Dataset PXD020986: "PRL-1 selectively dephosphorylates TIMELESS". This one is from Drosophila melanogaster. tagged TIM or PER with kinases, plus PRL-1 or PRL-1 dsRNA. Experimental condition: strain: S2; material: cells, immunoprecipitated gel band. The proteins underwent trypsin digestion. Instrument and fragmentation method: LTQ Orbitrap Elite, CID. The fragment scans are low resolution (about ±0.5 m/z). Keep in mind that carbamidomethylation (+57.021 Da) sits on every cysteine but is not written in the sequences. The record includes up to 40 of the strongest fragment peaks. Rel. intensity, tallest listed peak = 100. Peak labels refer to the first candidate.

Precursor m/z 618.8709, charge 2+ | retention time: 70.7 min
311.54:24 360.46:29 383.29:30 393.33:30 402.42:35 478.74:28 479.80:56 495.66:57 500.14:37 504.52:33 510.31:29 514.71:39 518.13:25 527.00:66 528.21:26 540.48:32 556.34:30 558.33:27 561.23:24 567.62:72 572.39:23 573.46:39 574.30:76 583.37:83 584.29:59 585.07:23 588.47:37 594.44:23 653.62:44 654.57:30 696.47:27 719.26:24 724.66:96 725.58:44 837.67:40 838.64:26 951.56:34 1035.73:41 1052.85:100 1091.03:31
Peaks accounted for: y(3) +FVK (393.33), y(5) +FI (653.62), y(6) +A (724.66), y(7) +L (837.67), y(8) +N (951.56), y(9) +T (1052.85), y(9)^2 (527.00), y(9)-H2O^2 (518.13), y(6) 13C (725.58), y(7) 13C (838.64)
ID: AITNLAFIFVK (99%)
Precursor mass error: -0.4 ppm
Protein match: Uncharacterized protein, isoform F (Dmel\CG7518, A0A0B4K6G6)
Residues: 198-208
Species: Drosophila melanogaster